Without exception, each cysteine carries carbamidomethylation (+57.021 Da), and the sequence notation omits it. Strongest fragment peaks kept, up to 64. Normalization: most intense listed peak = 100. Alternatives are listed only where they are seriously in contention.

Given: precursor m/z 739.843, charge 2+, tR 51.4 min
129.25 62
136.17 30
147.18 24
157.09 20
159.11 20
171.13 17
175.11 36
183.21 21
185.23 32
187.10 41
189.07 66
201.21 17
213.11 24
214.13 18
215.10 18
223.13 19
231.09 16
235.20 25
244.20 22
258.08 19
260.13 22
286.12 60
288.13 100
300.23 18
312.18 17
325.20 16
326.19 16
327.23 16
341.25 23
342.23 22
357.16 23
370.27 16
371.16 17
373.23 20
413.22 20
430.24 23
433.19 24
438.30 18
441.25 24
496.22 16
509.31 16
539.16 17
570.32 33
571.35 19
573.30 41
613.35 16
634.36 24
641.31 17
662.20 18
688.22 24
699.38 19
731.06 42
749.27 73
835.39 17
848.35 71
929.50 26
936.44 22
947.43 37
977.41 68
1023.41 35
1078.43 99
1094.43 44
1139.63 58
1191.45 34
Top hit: MGVLTEVSNDEER
Posterior probability: 99%
Not ruled out: n/a
Mods: none; Calculated monoisotopic mass: 1477.6719 Da; Matched intensity: 41%; Neutral mass: 1477.671 Da; Order not shown by the fragments: M1-G2, N9-D10
Assigned peaks: y1 at 175.11, y3 at 433.19, y5 at 662.20, y6 at 749.27, y7 at 848.35, y8 at 977.41, y9 at 1078.43, y10 at 1191.45, b2 at 189.07, b3 at 288.13, y1-H2O at 157.09, y2-H2O at 286.12, b2-H2O at 171.13, b6-H2O at 613.35, a3 at 260.13, a4 at 373.23, prec-H2O++ at 731.06

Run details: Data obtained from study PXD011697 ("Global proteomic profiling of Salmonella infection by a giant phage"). Sample: Salmonella phage SPN3US. Digested with trypsin. The mass spectrometer was Orbitrap Fusion Lumos. The fragment scans are low resolution (about ±0.5 m/z).